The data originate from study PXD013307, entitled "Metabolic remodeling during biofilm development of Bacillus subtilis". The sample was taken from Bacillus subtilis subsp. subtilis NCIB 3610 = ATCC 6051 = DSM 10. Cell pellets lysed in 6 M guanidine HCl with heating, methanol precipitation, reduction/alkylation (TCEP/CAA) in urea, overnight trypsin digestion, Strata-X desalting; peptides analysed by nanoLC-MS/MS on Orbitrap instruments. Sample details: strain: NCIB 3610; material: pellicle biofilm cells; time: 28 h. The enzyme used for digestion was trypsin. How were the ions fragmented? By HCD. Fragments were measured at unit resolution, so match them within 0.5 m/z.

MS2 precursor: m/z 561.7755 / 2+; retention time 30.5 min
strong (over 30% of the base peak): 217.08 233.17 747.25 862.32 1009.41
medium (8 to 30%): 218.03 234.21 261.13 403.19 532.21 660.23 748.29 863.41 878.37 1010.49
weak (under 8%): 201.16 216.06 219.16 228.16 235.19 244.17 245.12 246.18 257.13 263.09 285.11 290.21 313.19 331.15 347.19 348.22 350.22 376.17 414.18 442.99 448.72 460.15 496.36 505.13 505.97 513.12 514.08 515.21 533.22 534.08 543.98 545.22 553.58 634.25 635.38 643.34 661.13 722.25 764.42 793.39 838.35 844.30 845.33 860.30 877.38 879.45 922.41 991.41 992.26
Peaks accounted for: a2 (233.17), b2 (261.13), y2 (290.21), b3 (376.17), y3 (403.19), y4 (532.21), y4 13C (533.22), y5-NH3 (643.34), y5 (660.23), y5 13C (661.13), y6 (747.25), y6 13C (748.29), y7-H2O (844.30), y7-NH3 (845.33), y7 (862.32), y7 13C (863.41), y8-H2O (991.41), y8-H2O 13C (992.26), y8 (1009.41), y8 13C (1010.49)
Best candidate: IFDSQELDR, probability 99%
PTMs: none; Molecular formula: C48H75N13O18; Explained intensity: 64%; Bonds covered: 7 of 8; Organism: Bacillus subtilis; Measured neutral mass: 1121.536 Da